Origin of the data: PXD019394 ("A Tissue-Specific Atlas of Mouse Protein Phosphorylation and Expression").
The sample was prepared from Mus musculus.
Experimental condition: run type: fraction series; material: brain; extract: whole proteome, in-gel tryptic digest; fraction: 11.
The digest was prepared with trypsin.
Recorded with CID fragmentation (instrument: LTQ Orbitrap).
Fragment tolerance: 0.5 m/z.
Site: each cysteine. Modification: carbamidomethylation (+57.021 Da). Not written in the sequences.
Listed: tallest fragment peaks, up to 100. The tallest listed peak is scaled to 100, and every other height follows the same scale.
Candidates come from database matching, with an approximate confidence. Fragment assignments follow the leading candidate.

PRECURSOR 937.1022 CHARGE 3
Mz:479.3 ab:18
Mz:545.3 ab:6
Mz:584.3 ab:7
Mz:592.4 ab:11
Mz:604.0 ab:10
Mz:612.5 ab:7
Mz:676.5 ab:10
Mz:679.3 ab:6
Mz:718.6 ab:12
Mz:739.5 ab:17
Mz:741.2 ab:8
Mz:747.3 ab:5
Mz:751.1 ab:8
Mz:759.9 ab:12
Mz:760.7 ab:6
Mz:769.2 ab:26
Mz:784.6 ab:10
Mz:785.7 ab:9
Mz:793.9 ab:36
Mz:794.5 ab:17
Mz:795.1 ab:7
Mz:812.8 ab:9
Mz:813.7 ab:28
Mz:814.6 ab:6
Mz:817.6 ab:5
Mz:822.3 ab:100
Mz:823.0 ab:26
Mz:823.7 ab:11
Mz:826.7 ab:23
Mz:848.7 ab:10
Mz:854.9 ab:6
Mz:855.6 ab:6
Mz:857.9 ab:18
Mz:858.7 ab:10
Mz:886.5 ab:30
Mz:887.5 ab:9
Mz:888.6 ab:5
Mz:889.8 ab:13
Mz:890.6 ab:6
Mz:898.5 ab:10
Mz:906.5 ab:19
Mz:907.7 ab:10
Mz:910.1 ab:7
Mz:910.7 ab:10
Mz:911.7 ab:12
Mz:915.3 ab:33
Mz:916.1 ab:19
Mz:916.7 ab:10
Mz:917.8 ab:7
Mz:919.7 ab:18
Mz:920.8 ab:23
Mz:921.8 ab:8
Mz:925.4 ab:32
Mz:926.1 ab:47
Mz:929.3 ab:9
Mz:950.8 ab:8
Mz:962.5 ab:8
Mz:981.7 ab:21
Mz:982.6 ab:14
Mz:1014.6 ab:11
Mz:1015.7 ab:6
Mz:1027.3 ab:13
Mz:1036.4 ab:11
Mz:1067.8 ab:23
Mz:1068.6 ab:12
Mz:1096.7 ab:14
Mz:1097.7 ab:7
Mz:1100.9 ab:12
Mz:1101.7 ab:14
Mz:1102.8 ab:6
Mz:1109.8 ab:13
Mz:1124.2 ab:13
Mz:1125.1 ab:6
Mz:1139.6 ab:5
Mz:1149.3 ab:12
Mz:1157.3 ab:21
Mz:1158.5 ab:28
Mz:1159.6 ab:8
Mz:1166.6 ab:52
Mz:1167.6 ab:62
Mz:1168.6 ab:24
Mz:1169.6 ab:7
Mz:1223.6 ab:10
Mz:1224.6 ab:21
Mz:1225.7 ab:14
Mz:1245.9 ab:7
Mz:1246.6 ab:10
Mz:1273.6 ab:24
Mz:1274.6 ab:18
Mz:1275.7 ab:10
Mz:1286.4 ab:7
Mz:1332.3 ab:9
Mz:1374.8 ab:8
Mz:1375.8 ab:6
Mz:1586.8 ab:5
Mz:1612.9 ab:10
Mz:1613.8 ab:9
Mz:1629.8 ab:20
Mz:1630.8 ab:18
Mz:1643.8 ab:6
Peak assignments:
479.3 y4
592.4 y5 +I
739.5 y6 +F
886.5 y7 +F
1014.6 y8 +Q
1101.7 y9 +S
1158.5 y10 +G
1273.6 y11 +N(deam)
1374.8 y12 +T
1586.8 y14 +PN(deam)
793.9 y14²⁺
1643.8 y15 +G
822.3 y15²⁺
857.9 y16²⁺ +A
915.3 y17²⁺ +N
950.8 y18²⁺ +A
1067.8 y20²⁺ +SM(ox)
1124.2 y21²⁺ +L
1286.4 y25²⁺
676.5 b7
981.7 b10 +SM(ox)A
1166.6 b12 +NA
1223.6 b13 +G
612.5 b13²⁺
718.6 b15²⁺ +PN(deam)
769.2 b16²⁺ +T
826.7 b17²⁺ +N(deam)
854.9 b18²⁺ +G
898.5 b19²⁺ +S
962.5 b20²⁺ +Q
1109.8 b22²⁺ +FF
1332.3 b26²⁺
545.3 b6-H2O
759.9 b16-H2O²⁺
887.5 y7 iso1
982.6 b10 iso1
1015.7 y8 iso1
1102.8 y9 iso1
1159.6 y10 iso1
1274.6 y11 iso1
1375.8 y12 iso1
ID: HTGPGILSM(ox)ANAGPN(deam)TN(deam)GSQFFICTAK - 85% / HTGPGILSM(ox)AN(deam)AGPNTN(deam)GSQFFICTAK - 10%
The fragments leave the site open.
Modified residues: oxidation on M9, deamidation on N15 and deamidation on N17
Elemental formula: C120H185N33O41S2
Calculated monoisotopic mass: 2808.2847 Da
Precursor mass error: +0.0 ppm
Share of listed intensity explained: 47%
Bonds covered: 18 of 26
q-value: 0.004
Precursor neutral mass: 2808.285 Da
Order not shown by the fragments: H1-T2, G3-I6, S8-M9, P14-N15, C24-A26